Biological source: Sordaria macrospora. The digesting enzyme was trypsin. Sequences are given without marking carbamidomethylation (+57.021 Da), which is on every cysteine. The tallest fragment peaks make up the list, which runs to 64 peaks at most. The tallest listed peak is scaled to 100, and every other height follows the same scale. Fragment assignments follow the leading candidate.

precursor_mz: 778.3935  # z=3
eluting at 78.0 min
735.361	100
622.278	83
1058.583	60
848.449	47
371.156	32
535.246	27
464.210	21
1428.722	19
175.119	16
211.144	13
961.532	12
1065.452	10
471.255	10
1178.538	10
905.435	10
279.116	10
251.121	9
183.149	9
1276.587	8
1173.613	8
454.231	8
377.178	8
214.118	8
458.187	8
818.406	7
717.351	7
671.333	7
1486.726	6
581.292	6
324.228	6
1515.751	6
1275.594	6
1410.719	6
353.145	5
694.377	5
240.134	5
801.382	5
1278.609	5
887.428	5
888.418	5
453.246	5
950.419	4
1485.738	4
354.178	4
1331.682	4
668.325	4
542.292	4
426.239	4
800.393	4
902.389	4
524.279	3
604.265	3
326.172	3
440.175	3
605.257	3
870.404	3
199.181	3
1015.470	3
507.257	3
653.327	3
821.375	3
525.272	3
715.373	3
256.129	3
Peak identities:
175.119  y1
377.178  y3
464.210  y4
535.246  y5
622.278  y6
735.361  y7
848.449  y8
961.532  y9
1058.583  y10
1173.613  y11
1331.682  y13
1428.722  y14
1515.751  y15
471.255  b5
542.292  b6
671.333  b7
818.406  b8
905.435  b9
1275.594  b13
1485.738  b15
604.265  y6-H2O
605.257  y6-NH3
717.351  y7-H2O
1410.719  y14-H2O
240.134  b3-H2O
354.178  b4-H2O
453.246  b5-H2O
454.231  b5-NH3
524.279  b6-H2O
525.272  b6-NH3
653.327  b7-H2O
800.393  b8-H2O
801.382  b8-NH3
887.428  b9-H2O
888.418  b9-NH3
183.149  int(PL-CO)
211.144  int(PL)
214.118  int(VN)
256.129  int(PGT)
324.228  int(PLI)
326.172  int(DPL)
371.156  int(PGTD)
581.292  int(PGTDPL)
1276.587  b13 isotope
Candidate: GTVNVAEFSPGTDPLILSASSDR, 0.99
PTMs: none | Error: +1.7 ppm | Backbone bonds with an ion: 16 of 22 | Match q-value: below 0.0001 | Taxon: Sordaria macrospora | Order taken from the database: G1-V5, G11-T12, S21-D22